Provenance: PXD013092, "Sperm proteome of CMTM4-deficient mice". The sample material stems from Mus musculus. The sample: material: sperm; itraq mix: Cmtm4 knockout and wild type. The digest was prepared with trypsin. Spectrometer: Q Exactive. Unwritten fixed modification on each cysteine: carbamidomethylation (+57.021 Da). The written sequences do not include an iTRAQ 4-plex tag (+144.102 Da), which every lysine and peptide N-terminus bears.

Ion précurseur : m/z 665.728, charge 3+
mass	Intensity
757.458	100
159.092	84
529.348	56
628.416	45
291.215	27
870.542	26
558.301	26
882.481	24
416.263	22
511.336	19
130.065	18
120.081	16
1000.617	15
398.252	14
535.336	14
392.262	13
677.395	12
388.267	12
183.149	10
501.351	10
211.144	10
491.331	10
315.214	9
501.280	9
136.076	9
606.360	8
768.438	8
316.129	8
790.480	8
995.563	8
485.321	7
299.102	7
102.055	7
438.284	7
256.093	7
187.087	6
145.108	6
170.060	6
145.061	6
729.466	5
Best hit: EGGLGPLNIPLLADVTK - 0.99
Modified residues: only the fixed ones | Elemental formula: C85[13C]6H155N21[15N]2O26 | Monoisotopic mass: 1994.1656 Da | Intensity explained: 25% | Bond coverage: 11 of 16 | From protein: Peroxiredoxin-2 (Prdx2, Q61171) | Position in protein: 93-109 | Protein's organism: Mus musculus | Observed mass: 1994.162 Da
Fragment annotation: 102.055 imm(E), 145.108 tag ion, 291.215 y(1), 392.262 y(2), 491.331 y(3), 501.280 b(4), 558.301 b(5), 606.360 y(4), 677.395 y(5), 768.438 b(7), 790.480 y(6), 882.481 b(8), 995.563 b(9), 1000.617 y(8)